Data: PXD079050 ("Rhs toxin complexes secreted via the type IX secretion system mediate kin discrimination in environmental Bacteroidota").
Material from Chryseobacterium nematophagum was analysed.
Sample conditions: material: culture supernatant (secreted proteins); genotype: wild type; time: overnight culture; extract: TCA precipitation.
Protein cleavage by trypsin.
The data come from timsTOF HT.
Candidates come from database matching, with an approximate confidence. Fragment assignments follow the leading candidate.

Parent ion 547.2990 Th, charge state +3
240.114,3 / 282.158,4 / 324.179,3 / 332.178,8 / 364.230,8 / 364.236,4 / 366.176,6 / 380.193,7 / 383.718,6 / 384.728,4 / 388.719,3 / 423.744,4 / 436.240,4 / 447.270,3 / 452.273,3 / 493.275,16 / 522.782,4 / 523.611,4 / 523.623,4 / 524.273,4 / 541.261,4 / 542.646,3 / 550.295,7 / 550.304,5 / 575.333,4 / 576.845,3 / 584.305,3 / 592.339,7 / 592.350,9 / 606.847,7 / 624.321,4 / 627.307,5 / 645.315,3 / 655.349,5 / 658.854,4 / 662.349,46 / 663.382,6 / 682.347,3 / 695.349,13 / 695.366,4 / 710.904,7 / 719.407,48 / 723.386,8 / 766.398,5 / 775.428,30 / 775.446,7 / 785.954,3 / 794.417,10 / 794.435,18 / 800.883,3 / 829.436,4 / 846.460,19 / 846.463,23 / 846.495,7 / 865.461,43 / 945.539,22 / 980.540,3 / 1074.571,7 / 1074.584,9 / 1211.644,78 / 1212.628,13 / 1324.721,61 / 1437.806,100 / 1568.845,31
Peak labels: y6+ = 662.349, y7+ = 775.428, y8+ = 846.463, y8++ = 423.744, y9+ = 945.539, y10+ = 1074.584, y11+ = 1211.644, y12+ = 1324.721, y13+ = 1437.806, y13++ = 719.407, y14+ = 1568.845, y14+++ = 523.623, b6+ = 695.349, b7+ = 794.417, b8+ = 865.461, y6-NH3+ = 645.315, y8-NH3+ = 829.436, y13-NH3++ = 710.904, int LIH = 364.236, int HEV = 366.176, int IHE = 380.193, int LIHE = 493.275
Best hit: AMLIHEVALDTNGKK 99%
Mods: none
Mass error: -0.7 ppm
Share of listed intensity explained: 70%
Cleavages seen: 9 of 14
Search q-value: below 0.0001
Organism: Chryseobacterium nematophagum